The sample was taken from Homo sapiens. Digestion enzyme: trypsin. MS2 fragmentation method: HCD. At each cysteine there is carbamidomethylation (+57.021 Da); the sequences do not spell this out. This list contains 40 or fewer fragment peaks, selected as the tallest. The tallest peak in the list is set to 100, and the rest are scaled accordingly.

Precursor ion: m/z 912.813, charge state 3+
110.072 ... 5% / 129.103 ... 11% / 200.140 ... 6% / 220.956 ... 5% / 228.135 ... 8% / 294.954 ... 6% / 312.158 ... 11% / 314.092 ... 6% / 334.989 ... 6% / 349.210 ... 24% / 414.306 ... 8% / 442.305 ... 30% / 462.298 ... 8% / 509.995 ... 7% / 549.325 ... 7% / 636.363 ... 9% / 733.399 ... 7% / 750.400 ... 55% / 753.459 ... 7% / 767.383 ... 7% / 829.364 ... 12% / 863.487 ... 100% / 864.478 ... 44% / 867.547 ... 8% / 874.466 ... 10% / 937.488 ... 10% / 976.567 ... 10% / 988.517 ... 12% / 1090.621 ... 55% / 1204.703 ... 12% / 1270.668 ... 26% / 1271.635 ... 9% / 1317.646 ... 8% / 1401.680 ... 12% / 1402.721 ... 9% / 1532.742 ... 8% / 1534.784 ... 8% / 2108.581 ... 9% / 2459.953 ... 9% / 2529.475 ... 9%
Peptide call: KISIPVDISDSDMMLNIINSSITTK at M+1 - 90%
Chemical formula: C117H203N29O41S2 | Share of listed intensity explained: 64% | Bond coverage: 13 of 24 | Organism: Homo sapiens | Order not shown by the fragments: K1-I4, P5-D7, I8-D12, T23-K25
Peak labels:
129.103,y1-H2O
200.140,int LN-CO
228.135,int LN
312.158,int PVD
349.210,y3
442.305,b4
462.298,y4
549.325,y5
636.363,y6
733.399,y13++
750.400,y7
753.459,b7
863.487,y8
976.567,y9
1090.621,y10
1270.668,b12
1401.680,b13
1532.742,b14